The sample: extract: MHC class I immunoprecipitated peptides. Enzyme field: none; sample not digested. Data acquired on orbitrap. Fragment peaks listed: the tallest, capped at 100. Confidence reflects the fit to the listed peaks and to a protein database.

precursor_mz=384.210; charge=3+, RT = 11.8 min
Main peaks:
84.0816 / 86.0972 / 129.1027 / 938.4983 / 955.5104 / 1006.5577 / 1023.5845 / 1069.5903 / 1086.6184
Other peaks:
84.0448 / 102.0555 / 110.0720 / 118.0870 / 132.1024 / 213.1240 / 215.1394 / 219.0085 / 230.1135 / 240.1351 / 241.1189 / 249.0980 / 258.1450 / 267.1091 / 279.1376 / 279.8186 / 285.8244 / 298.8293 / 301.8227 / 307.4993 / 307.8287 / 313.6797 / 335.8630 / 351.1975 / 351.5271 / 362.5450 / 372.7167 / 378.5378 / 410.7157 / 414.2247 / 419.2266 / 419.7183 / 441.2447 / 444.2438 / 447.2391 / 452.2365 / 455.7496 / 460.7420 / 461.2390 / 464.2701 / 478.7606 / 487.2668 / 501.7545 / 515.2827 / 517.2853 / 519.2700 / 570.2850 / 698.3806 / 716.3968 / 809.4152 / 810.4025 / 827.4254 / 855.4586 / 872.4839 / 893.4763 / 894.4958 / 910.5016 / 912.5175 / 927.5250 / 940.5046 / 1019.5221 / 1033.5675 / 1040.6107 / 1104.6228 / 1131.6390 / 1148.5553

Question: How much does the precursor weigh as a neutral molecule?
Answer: Applying (m/z − 1.00728) × 3 yields 1149.608 Da.

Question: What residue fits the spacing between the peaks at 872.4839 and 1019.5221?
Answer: The difference is 147.0382, which corresponds to methionine (M) with oxidation, residue mass 147.0354.

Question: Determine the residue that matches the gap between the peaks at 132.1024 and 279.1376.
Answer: Observed difference: 147.0352. Matching residue: methionine (M) with oxidation. Residue mass: 147.0354.

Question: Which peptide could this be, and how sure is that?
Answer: KEKEKTQM[+15.9949]I
Assignment confidence: high, 99%

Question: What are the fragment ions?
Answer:
immonium E-H2O: 84.0448
immonium K-NH3: 84.0816
immonium L/I: 86.0972
immonium E: 102.0555
y1: 132.1024
y2-CH4SO: 215.1394
b2-H2O: 240.1351
b2-NH3: 241.1189
b2: 258.1450
y2: 279.1376
b5-NH3++: 313.6797
b6++: 372.7167
prec-NH3+++: 378.5378
y4-CH4SO: 444.2438
y7++: 447.2391
b8-NH3++: 501.7545
b4: 515.2827
b7-NH3: 855.4586
b7: 872.4839
y7: 893.4763
b8: 1019.5221

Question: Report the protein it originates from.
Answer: Cell division cycle and apoptosis regulator protein 1 (CCAR1, Q8IX12), residues 911 to 919.

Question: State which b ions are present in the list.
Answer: b2, b4, b6, b7 and b8.

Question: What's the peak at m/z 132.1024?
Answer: m/z 132.1024: y1, the last residue (I), charge 1+.